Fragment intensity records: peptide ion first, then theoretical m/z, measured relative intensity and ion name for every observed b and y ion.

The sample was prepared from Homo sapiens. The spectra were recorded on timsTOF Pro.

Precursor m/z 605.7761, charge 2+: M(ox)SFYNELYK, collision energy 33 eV
Masse 235.075, Int. 999 b2
Masse 310.176, Int. 542 y2
Masse 382.143, Int. 888 b3
Masse 423.260, Int. 370 y3
Masse 552.303, Int. 740 y4
Masse 666.346, Int. 814 y5
Masse 829.409, Int. 530 y6
Masse 901.376, Int. 839 b7
Masse 976.477, Int. 851 y7
Masse 1063.510, Int. 259 y8

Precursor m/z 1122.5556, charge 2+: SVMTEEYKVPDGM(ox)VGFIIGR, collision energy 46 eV
Masse 318.148, Int. 806 b3
Masse 345.224, Int. 886 y3
Masse 548.238, Int. 774 b5
Masse 677.281, Int. 564 b6
Masse 761.467, Int. 177 y7
Masse 965.524, Int. 758 y9
Masse 968.439, Int. 387 b8
Masse 1067.508, Int. 338 b9
Masse 1177.603, Int. 967 y11
Masse 1276.672, Int. 999 y12
Masse 1279.588, Int. 193 b11

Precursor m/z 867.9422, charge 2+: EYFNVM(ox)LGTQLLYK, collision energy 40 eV
Masse 293.113, Int. 983 b2
Masse 310.176, Int. 896 y2
Masse 423.260, Int. 619 y3
Masse 440.182, Int. 491 b3
Masse 536.344, Int. 539 y4
Masse 554.225, Int. 801 b4
Masse 653.293, Int. 840 b5
Masse 664.403, Int. 452 y5
Masse 765.451, Int. 674 y6
Masse 800.328, Int. 491 b6
Masse 822.472, Int. 999 y7
Masse 913.412, Int. 444 b7
Masse 935.556, Int. 491 y8
Masse 1082.591, Int. 230 y9
Masse 1181.660, Int. 619 y10
Masse 1199.540, Int. 365 b10
Masse 1295.703, Int. 491 y11
Masse 1312.624, Int. 571 b11

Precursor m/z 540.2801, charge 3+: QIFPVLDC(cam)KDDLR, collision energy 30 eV
Masse 288.203, Int. 795 y2
Masse 403.695, Int. 520 y6++
Masse 461.208, Int. 506 y7++
Masse 517.750, Int. 401 y8++
Masse 518.257, Int. 485 y4
Masse 567.285, Int. 943 y9++
Masse 585.340, Int. 77 b5
Masse 615.811, Int. 999 y10++
Masse 646.352, Int. 373 y5
Masse 689.345, Int. 556 y11++
Masse 806.383, Int. 91 y6
Masse 921.409, Int. 373 y7
Masse 1034.494, Int. 77 y8

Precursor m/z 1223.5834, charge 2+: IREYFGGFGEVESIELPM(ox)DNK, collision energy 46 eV
Masse 261.156, Int. 999 y2
Masse 270.192, Int. 920 b2
Masse 399.235, Int. 763 b3
Masse 562.298, Int. 786 b4
Masse 620.271, Int. 550 y5
Masse 733.355, Int. 696 y6
Masse 862.398, Int. 393 y7
Masse 970.478, Int. 314 b8
Masse 1062.514, Int. 393 y9
Masse 1191.556, Int. 831 y10
Masse 1255.611, Int. 326 b11
Masse 1384.653, Int. 505 b12
Masse 1584.769, Int. 303 b14

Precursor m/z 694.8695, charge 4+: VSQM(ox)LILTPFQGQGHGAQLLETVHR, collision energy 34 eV
Masse 312.178, Int. 386 y2
Masse 315.166, Int. 209 b3
Masse 321.172, Int. 249 y5++
Masse 377.714, Int. 302 y6++
Masse 411.246, Int. 764 y3
Masse 462.202, Int. 471 b4
Masse 512.294, Int. 799 y4
Masse 562.315, Int. 271 y10++
Masse 575.286, Int. 799 b5
Masse 630.844, Int. 275 y11++
Masse 641.337, Int. 999 y5
Masse 659.355, Int. 453 y12++
Masse 688.370, Int. 493 b6
Masse 723.384, Int. 382 y13++
Masse 751.895, Int. 701 y14++
Masse 754.421, Int. 515 y6
Masse 801.454, Int. 373 b7
Masse 815.924, Int. 813 y15++
Masse 867.505, Int. 200 y7
Masse 889.458, Int. 519 y16++
Masse 891.454, Int. 222 b17++
Masse 902.502, Int. 178 b8
Masse 937.985, Int. 981 y17++
Masse 988.508, Int. 519 y18++
Masse 995.563, Int. 124 y8
Masse 1045.051, Int. 258 y19++
Masse 1066.600, Int. 204 y9
Masse 1123.622, Int. 142 y10

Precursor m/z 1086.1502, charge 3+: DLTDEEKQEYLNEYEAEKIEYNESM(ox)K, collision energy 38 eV
Masse 381.180, Int. 127 y3
Masse 574.235, Int. 598 b5
Masse 626.272, Int. 98 b10++
Masse 703.278, Int. 548 b6
Masse 739.836, Int. 548 b12++
Masse 825.372, Int. 421 y13++
Masse 916.372, Int. 264 y7
Masse 959.432, Int. 108 b8
Masse 1029.456, Int. 372 y8
Masse 1050.450, Int. 480 b17++
Masse 1084.988, Int. 558 y17++
Masse 1088.474, Int. 637 b9
Masse 1171.040, Int. 509 b19++
Masse 1251.538, Int. 137 b10
Masse 1317.093, Int. 999 b21++

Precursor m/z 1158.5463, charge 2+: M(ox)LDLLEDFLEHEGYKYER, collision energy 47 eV
Masse 261.127, Int. 410 b2
Masse 304.162, Int. 137 y2
Masse 376.154, Int. 588 b3
Masse 467.225, Int. 931 y3
Masse 489.238, Int. 698 b4
Masse 595.320, Int. 999 y4
Masse 602.322, Int. 588 b5
Masse 731.364, Int. 342 b6
Masse 815.405, Int. 506 y6
Masse 846.391, Int. 725 b7
Masse 944.447, Int. 712 y7
Masse 993.460, Int. 616 b8
Masse 1081.506, Int. 616 y8
Masse 1106.544, Int. 588 b9
Masse 1210.549, Int. 671 y9
Masse 1323.633, Int. 164 y10
Masse 1470.701, Int. 630 y11
Masse 1585.728, Int. 424 y12